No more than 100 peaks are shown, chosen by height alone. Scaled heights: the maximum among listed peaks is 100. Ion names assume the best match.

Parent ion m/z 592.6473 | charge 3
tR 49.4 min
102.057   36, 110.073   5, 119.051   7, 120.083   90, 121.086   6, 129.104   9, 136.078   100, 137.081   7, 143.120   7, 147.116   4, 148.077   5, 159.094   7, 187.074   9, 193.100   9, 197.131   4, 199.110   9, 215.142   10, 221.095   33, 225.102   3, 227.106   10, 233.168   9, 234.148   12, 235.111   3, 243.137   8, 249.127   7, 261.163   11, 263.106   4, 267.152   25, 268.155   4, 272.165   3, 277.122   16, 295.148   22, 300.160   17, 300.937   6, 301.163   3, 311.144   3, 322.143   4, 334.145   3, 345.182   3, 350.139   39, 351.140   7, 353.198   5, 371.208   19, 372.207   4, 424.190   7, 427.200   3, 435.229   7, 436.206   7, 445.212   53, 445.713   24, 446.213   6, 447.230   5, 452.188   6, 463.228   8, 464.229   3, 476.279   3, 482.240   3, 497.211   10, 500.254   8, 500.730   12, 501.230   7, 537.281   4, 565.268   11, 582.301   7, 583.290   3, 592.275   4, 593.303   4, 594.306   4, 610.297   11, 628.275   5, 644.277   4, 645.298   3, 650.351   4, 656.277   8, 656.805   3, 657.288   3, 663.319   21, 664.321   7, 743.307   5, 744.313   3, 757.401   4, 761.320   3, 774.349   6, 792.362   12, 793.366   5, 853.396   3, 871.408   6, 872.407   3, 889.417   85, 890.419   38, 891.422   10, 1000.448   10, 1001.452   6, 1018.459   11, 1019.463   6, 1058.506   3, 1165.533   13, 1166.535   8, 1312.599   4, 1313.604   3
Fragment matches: y1 = 147.12; y2 = 234.15; y4 = 476.28; y12^2+ = 650.35; y14^2+ = 757.40; b2 = 263.11; b10 = 1058.51; y1-18 = 129.10; y3-18 = 345.18; a2 = 235.11; imm. E = 102.06; imm. F = 120.08; imm. F M+1 = 121.09
Leading candidate: FDTILKDN(-17.03)GAEIIESK
Confidence: speculative, 30%
Neutral mass: 1774.920 Da

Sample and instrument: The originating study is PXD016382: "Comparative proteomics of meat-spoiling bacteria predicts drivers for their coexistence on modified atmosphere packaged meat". Conditions of this sample: material: bacterial cells; medium: meat simulation medium; time: exponential growth phase. Protein digestion was performed with trypsin. Measured on Q Exactive HF-X (HCD).